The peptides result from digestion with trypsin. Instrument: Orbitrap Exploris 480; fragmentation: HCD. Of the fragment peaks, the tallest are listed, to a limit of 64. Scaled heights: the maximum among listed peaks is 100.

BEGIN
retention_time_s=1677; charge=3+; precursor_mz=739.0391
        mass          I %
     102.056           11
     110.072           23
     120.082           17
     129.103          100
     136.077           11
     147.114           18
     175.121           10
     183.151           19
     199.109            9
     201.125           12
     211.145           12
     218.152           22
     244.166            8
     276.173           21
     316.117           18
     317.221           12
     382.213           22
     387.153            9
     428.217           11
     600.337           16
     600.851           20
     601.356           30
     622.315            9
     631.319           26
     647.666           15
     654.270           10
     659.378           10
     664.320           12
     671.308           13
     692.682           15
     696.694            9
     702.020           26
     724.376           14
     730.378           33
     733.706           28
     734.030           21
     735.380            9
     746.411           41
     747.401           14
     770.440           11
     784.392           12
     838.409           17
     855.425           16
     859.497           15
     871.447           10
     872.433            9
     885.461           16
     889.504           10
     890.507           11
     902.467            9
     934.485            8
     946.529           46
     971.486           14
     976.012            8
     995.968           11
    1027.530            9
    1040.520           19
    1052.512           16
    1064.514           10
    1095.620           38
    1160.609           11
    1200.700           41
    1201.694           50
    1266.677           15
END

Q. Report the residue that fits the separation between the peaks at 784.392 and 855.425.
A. The residue mass of alanine (A) is 71.037, which matches the gap of 71.033.

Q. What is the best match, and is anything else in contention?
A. QIEENGLAAEDVSLSDQVVAK - fairly confident, 90%

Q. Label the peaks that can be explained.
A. 129.103: y1-H2O; 946.529: y9; 746.411: y7; 218.152: y2; 316.117: int. AED; 147.114: y1; 838.409: b8-NH3; 855.425: b8; 859.497: y8; 671.308: b6; 201.125: y2-NH3; 317.221: y3; 784.392: b7; 102.056: imm E; 659.378: y6; 387.153: int. AAED

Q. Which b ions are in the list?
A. b6, b7 and b8.